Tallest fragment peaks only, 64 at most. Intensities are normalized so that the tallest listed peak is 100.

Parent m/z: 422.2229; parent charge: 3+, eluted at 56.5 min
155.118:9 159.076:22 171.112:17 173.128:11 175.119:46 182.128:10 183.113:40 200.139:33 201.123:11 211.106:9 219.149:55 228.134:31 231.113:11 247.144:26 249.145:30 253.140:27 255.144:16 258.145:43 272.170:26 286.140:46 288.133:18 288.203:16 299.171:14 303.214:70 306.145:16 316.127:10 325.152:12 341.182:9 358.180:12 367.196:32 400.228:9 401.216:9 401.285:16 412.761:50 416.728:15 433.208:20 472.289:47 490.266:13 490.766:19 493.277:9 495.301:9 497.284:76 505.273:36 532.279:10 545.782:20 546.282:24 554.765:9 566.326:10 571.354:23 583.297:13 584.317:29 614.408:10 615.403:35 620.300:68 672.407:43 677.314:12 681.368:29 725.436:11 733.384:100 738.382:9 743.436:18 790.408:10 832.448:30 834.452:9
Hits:
  VE(cam)FVLDSDKR (favoured)
  (cam)-VEFVLDSDKR (outside chance)
The site of the modification is ambiguous.
Precursor neutral mass: 1263.647 Da
Peak labels (first sequence):
175.119: y1
303.214: y2
505.273: y4
253.140: y4++
620.300: y5
733.384: y6
367.196: y6++
832.448: y7
416.728: y7++
490.266: y8++
583.297: y9++
286.140: b2
433.208: b3
532.279: b4
400.228: y3-H2O
401.216: y3-NH3
258.145: a2

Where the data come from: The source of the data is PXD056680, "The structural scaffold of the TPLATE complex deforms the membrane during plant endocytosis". Source organism: Arabidopsis thaliana. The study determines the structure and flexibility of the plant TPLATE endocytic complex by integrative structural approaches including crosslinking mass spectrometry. Digestion enzyme: trypsin.